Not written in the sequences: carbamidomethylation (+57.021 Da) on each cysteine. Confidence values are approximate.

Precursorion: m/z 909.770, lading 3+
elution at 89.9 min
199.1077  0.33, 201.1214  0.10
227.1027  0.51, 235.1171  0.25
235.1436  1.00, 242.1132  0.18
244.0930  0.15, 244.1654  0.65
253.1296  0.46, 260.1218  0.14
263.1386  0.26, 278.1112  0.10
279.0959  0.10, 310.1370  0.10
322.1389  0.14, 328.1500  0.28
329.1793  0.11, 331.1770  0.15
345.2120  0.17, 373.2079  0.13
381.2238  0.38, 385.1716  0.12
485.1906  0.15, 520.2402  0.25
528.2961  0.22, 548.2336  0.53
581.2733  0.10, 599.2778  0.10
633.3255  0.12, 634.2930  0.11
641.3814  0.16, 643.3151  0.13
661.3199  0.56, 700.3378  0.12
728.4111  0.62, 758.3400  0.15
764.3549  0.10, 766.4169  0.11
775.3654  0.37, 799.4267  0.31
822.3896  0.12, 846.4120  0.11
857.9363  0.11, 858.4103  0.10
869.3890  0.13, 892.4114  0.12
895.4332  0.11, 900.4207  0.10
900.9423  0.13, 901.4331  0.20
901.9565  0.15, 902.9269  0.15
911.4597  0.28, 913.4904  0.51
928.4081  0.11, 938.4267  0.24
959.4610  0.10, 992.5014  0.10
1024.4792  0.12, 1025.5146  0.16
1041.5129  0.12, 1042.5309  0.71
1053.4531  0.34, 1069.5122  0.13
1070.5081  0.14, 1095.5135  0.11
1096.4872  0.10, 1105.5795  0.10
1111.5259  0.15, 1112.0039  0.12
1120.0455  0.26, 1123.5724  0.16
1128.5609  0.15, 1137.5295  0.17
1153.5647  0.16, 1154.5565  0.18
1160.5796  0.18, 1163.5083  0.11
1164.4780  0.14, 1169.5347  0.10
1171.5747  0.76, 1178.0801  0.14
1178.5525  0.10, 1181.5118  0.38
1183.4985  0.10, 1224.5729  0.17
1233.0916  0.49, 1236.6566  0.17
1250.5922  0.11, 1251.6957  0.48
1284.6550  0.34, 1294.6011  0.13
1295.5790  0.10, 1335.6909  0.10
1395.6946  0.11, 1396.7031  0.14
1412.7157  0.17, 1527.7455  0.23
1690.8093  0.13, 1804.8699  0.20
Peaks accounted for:
* 235.1436 = a2
* 1171.5747 = y10
* 1042.5309 = y9
* 244.1654 = y2
* 728.4111 = y6
* 661.3199 = int(PETGYI)
* 548.2336 = int(PETGY)
* 913.4904 = y8
* 1233.0916 = y21²⁺
* 381.2238 = y3
* 1284.6550 = y11
* 328.1500 = int(PET)
* 263.1386 = b2
* 1120.0455 = y19²⁺
* 520.2402 = int(YDQL)
* 1527.7455 = y13
* 528.2961 = y4
* 1804.8699 = y15
* 1154.5565 = y10-NH3
* 1224.5729 = y21-NH3²⁺
* 1412.7157 = y12
* 1025.5146 = y9-NH3
* 641.3814 = y5
* 1153.5647 = y10-H2O
* 1111.5259 = y19-NH3²⁺
* 902.9269 = y15²⁺
* 1396.7031 = y12-NH3 13C
* 322.1389 = int(TGY)
* 1690.8093 = y14
* 1069.5122 = y18²⁺
* 385.1716 = int(PETG)
* 822.3896 = y21³⁺
* 1395.6946 = y12-NH3
* 959.4610 = y16²⁺
Putative IDs:
  VYPETGYINYDQLEENASLFHPK - confident, 99%
Mods: none
Calculated mass: 2726.2864 Da
Backbone bonds with an ion: 17 of 22
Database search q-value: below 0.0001
Protein match: Serine hydroxymethyltransferase, cytosolic (Shmt1, P50431)
Organism: Mus musculus
Order not shown by the fragments: V1-Y2, P3-E4, G6-Y7, N16-A17, P22-K23

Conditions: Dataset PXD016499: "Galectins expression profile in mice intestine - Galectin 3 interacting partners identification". The sample was prepared from Mus musculus. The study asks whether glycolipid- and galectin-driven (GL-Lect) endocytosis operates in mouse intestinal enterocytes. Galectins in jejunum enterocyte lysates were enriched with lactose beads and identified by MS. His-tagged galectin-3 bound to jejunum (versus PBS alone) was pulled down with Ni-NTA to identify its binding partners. Protease for the digest: trypsin. The experiment used HCD for fragmentation.